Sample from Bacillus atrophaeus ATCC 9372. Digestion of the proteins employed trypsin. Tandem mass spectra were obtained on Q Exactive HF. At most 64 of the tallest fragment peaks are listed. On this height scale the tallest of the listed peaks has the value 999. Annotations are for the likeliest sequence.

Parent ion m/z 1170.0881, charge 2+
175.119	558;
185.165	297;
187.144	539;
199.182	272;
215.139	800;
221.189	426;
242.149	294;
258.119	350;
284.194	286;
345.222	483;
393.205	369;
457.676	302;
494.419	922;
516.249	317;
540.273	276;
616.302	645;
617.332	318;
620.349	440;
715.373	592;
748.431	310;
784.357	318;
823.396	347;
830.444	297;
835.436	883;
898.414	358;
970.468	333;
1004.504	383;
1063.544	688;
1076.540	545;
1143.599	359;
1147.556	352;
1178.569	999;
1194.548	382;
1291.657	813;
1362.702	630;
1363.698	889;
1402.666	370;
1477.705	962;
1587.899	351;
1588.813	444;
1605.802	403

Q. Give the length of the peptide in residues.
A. 21 residues long.

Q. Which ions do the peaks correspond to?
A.
* 175.119 = y1 +R
* 345.222 = y3 +GI
* 620.349 = y5 +FQ
* 835.436 = y7 +SQ
* 1063.544 = y9 +DL
* 1178.569 = y10 +D
* 1291.657 = y11 +I
* 1362.702 = y12 +A
* 1477.705 = y13 +D
* 1605.802 = y14 +Q
* 215.139 = b2 +TL
* 187.144 = a2
* 284.194 = int LLG
* 1363.698 = y12+i

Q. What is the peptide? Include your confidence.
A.
#1 TLLGDSFQDAIDDLSQFQGIR: fairly high, 90%